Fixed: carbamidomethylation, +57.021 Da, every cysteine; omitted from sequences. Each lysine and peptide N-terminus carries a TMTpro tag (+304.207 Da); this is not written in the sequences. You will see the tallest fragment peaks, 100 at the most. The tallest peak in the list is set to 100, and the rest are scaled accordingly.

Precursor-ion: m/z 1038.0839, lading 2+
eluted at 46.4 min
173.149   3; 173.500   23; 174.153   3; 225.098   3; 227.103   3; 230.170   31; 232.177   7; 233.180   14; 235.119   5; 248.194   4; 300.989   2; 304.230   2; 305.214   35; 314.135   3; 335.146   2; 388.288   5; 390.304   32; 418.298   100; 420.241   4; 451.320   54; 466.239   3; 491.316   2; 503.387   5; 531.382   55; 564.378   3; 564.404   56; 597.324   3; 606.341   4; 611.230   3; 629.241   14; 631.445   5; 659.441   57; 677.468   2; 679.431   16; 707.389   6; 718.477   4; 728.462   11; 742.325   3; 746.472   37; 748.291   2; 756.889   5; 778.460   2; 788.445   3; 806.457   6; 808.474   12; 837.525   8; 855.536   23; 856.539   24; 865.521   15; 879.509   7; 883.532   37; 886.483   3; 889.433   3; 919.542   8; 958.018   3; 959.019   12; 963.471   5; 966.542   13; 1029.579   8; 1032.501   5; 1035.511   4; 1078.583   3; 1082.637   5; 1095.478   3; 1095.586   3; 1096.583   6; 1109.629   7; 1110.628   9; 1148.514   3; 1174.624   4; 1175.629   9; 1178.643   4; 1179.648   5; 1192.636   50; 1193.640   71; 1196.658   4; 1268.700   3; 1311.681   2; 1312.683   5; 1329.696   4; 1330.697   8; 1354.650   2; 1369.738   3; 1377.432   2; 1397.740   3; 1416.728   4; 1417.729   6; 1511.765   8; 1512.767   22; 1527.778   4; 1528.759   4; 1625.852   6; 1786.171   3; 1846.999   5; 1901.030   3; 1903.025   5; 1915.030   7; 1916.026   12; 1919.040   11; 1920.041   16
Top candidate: LIQSHPESAEDLK
Probability: 99%
Could also be: -
Calculated monoisotopic mass: 2074.1556 Da | Mass error: -1.1 ppm | Matched intensity: 70% | Backbone bonds with an ion: 12 of 12 | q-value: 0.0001 | Precursor neutral mass: 2074.153 Da | Order not fixed by the main ion series: none
Annotation:
| m/z | ion |
|---|---|
| 451.320 | y1 +K |
| 564.404 | y2 +L |
| 679.431 | y3 +D |
| 808.474 | y4 +E |
| 879.509 | y5 +A |
| 966.542 | y6 +S |
| 1095.586 | y7 +E |
| 1192.636 | y8 +P |
| 1329.696 | y9 +H |
| 1416.728 | y10 +S |
| 418.298 | b1 +L |
| 531.382 | b2 +I |
| 659.441 | b3 +Q |
| 746.472 | b4 +S |
| 883.532 | b5 +H |
| 1109.629 | b7 +PE |
| 1196.658 | b8 +S |
| 1511.765 | b11 +AED |
| 1174.624 | y8-H2O |
| 1311.681 | y9-H2O |
| 728.462 | b4-H2O |
| 865.521 | b5-H2O |
| 1178.643 | b8-H2O |
| 390.304 | a1 |
| 503.387 | a2 |
| 631.445 | a3 |
| 718.477 | a4 |
| 855.536 | a5 |
| 1029.579 | precursor-NH3²⁺ |
| 225.098 | internal-SH |
| 227.103 | internal-PE |
| 235.119 | internal-HP |
| 314.135 | internal-PES |
| 466.239 | internal-IQSH |
| 629.241 | internal-PESAED |
| 305.214 | whole tag |
| 856.539 | a5 iso1 |
| 1110.628 | b7 iso1 |
| 1179.648 | b8-H2O iso1 |
| 1193.640 | y8 iso1 |
| 1417.729 | y10 iso1 |

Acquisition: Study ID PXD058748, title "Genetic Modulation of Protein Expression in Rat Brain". Species of origin: Rattus norvegicus. Experimental condition: material: whole brain. Proteins were digested with trypsin. Instrument = Orbitrap Fusion; fragmentation = HCD.